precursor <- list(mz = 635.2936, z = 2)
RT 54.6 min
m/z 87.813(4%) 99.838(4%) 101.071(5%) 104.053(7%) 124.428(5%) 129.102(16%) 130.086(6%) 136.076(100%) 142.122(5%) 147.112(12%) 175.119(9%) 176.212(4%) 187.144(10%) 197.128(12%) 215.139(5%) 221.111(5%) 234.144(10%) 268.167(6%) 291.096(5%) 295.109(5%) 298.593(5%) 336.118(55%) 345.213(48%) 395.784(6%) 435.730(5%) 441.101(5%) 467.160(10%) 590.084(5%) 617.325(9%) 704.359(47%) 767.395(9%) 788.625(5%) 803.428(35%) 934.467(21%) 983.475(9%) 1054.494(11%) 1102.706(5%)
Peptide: DGYMVSSGQPTK
Est. probability: 0.99
Monoisotopic mass: 1268.5707 Da | Precursor mass error: +1.5 ppm | Matched intensity: 71% | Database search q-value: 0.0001 | Neutral mass: 1268.573 Da
Peak assignments:
Imm-Q 101.071
Imm-M 104.053
y1-H2O 129.102
y1-NH3 130.086
Imm-Y 136.076
y1 147.112
int. YM 295.109
b3 336.118
y3 345.213
b4 467.160
y6 617.325
y7 704.359
y8 803.428
y9 934.467

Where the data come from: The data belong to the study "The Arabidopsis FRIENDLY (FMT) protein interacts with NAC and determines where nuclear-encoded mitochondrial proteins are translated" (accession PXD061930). The origin of the sample is Arabidopsis thaliana. The sample: material: seedlings; time: 8 days growth, 6 h biotin labelling; medium: liquid medium; extract: streptavidin-purified biotinylated proteins, on-bead trypsin digest. Digest: trypsin. Note that the instrument was Q Exactive Plus.